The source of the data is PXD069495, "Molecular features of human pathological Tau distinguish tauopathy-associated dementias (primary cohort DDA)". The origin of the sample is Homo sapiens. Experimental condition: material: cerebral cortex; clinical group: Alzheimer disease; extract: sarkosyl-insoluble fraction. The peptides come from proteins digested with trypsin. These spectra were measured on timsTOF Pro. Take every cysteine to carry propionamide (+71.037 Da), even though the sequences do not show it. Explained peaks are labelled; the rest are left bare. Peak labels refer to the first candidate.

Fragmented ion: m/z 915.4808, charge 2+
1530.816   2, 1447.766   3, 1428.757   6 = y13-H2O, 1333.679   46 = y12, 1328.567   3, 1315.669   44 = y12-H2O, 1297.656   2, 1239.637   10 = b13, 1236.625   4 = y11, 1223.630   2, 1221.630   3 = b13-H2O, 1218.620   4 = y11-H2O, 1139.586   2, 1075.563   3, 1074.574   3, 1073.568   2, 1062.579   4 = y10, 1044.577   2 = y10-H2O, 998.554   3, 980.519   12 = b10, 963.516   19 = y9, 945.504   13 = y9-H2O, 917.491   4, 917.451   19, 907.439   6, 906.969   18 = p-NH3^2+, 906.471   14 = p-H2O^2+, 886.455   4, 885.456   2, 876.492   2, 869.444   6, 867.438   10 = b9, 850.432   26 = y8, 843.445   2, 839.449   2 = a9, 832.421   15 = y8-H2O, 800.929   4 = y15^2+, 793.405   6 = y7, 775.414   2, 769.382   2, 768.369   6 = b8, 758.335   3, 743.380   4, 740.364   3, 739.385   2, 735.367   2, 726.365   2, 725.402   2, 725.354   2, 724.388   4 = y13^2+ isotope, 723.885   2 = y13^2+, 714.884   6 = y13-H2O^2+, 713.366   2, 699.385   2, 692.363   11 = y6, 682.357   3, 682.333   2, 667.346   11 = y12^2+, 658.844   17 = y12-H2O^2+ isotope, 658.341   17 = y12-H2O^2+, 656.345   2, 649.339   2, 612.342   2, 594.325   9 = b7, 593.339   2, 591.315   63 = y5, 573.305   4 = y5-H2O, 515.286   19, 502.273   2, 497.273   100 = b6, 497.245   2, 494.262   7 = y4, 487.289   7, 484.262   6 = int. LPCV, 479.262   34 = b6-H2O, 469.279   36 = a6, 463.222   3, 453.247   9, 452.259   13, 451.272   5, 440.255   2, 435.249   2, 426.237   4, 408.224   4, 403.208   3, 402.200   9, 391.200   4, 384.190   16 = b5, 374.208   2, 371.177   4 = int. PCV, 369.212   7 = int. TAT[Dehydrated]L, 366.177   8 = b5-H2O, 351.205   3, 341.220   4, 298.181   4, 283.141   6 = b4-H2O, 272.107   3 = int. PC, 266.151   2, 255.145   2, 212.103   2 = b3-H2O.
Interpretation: GATAT[Dehydrated]LPCVLGTTPPSYK [very low] or GAT[Dehydrated]ATLPCVLGTTPPSYK [very low]
The doubt is over which residue is modified.